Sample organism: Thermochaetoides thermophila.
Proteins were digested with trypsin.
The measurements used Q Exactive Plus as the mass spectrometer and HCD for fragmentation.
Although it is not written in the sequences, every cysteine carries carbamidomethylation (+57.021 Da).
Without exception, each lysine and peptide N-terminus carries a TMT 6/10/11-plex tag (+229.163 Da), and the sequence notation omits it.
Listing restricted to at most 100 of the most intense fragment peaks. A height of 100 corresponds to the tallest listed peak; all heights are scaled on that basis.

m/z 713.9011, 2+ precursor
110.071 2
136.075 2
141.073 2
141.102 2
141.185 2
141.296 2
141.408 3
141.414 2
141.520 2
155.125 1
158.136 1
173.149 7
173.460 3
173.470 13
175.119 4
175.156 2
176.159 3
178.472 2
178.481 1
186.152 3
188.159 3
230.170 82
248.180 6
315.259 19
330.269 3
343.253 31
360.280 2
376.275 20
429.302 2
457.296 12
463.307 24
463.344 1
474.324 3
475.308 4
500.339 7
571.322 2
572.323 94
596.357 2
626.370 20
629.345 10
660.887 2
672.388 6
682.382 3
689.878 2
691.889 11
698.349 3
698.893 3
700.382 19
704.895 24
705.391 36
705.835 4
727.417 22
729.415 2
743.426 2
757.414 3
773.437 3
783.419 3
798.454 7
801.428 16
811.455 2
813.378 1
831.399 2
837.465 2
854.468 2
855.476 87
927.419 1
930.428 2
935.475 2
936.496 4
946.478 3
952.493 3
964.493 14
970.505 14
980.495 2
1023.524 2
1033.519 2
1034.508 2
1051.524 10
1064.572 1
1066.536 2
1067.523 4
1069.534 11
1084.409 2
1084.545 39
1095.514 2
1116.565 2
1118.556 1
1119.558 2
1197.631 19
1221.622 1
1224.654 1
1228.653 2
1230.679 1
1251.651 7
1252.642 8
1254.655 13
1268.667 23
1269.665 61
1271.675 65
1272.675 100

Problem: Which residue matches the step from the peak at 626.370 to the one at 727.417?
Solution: Spacing 101.047 -> threonine (T), residue mass 101.048.

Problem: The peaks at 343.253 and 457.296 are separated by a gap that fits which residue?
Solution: The observed gap, 114.043, agrees with the residue mass of asparagine (N), 114.043.

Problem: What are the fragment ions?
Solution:
y1	376.275
y2	463.307
y3	626.370
y4	727.417
y5	798.454
y6	855.476
y7	970.505
y8	1084.545
b1	343.253
b2	457.296
b3	572.323
b4	629.345
b5	700.382
b6	801.428
b7	964.493
b8	1051.524
y6-H2O	837.465
y7-H2O	952.493
y8-H2O	1066.536
y8-NH3	1067.523
b6-H2O	783.419
b7-H2O	946.478
b8-H2O	1033.519
a1	315.259
a2	429.302
a5	672.388
a6	773.437
a7	936.496
a8	1023.524
parent-H2O^2+	704.895
parent-NH3^2+	705.391
immonium Y	136.075
tag ion	230.170

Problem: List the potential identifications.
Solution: LNDGATYSK (confidence 0.99)

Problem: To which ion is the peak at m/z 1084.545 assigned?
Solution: mz=1084.545; ion=y8; description=the last 8 residues (NDGATYSK), charge 1+

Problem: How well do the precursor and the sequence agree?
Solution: m/z (calc) = 713.9007; error = +0.5 ppm.